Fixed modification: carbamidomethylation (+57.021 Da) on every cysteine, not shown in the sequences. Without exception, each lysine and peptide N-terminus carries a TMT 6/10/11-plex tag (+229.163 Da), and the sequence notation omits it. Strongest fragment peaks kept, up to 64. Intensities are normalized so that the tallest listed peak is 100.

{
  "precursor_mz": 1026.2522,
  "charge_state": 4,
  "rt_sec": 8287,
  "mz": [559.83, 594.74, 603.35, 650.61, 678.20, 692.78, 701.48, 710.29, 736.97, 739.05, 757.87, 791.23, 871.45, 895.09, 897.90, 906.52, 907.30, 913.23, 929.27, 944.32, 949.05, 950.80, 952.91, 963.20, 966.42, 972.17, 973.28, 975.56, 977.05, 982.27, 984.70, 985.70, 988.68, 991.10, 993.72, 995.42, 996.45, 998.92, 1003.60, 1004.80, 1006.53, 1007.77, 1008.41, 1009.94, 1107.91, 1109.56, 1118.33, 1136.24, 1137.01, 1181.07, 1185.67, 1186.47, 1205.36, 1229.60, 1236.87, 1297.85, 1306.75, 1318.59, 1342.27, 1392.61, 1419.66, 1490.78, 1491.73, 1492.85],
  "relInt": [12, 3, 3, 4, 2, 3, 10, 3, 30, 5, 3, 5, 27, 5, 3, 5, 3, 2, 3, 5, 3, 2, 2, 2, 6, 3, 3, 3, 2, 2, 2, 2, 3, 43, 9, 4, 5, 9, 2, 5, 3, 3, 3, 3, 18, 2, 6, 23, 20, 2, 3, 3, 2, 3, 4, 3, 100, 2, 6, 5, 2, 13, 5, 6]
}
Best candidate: GDEFLGGNVSLTAPGSVGPPDESHPGSSDSSASQSSVK (90%)
Elemental formula: C167[13C]8H275N45[15N]2O66; Share of listed intensity explained: 47%; Residues whose order the peaks leave open: G1-F4, G6-V9, P14-G15, S16-G18, P19-D29, S30-K38
Fragment annotation: 1306.75 y25^2, 871.45 y25^3, 1136.24 y21^2 or y34-H2O^3, 1107.91 y20^2, 1490.78 b13, 559.83 b9^2, 1118.33 b9, 791.23 b5, 1491.73 b13 13C, 1392.61 y27^2, 1229.60 y23^2, 1205.36 b10, 678.20 b4, 1109.56 y9, 1419.66 b12, 1318.59 b11

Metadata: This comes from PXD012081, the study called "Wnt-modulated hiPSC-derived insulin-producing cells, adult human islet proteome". The sample analysed here came from Homo sapiens. Protein digestion was performed with trypsin. The fragmentation method was CID, and the measurements were made on Orbitrap Fusion. Fragment masses are of low resolution, good to about 0.5 m/z.